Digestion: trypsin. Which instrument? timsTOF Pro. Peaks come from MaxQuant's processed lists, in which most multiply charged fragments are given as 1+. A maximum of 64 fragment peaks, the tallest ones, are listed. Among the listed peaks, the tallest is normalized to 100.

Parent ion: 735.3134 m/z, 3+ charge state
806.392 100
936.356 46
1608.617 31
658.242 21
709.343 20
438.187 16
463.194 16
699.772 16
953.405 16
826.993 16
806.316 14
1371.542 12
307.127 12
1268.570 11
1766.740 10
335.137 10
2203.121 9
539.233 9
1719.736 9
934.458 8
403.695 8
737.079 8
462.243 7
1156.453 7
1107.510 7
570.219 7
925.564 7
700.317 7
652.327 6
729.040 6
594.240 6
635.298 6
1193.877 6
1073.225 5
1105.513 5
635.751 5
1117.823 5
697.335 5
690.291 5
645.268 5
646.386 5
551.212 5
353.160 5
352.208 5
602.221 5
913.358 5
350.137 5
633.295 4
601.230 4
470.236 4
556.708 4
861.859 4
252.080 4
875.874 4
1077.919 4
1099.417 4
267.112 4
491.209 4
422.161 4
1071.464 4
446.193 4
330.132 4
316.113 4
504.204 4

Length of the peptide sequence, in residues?
19 amino acid residues.

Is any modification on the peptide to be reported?
Yes. Modification entry: carbamidomethylation on C18.

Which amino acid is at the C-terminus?
Lysine (K)

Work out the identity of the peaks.
- 438.187: y3+ +MC(cam)K
- 539.233: y4+ +T
- 652.327: y5+ +L
- 709.343: y6+ +G
- 806.392: y7+ +P
- 403.695: y7++
- 934.458: y8+ +Q
- 1105.513: y10+ +GN
- 1268.570: y11+ +Y
- 700.317: y12++ +M
- 601.230: b5+
- 658.242: b6+ +G
- 936.356: b8+ +FM
- 1099.417: b9+ +Y
- 1156.453: b10+ +G
- 635.751: b11++ +N
- 699.772: b12++ +Q
- 1766.740: b16+
- 635.298: y5-NH3+
- 570.219: b10-NH3++
- 335.137: int. YGN
- 463.194: int. YGNQ

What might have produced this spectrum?
MHSMNGFMYGNQPGLTMC(cam)K
Reliability: very high

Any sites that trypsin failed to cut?
Zero.

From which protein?
Ceruloplasmin (CP, P00450), residues 620 to 638.

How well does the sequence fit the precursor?
The theoretical m/z is 735.3120, which gives an error of +1.9 ppm.

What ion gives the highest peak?
The peak at m/z 806.392 is assigned to y7+, which represents the last 7 residues (PGLTMCK), charge 1+.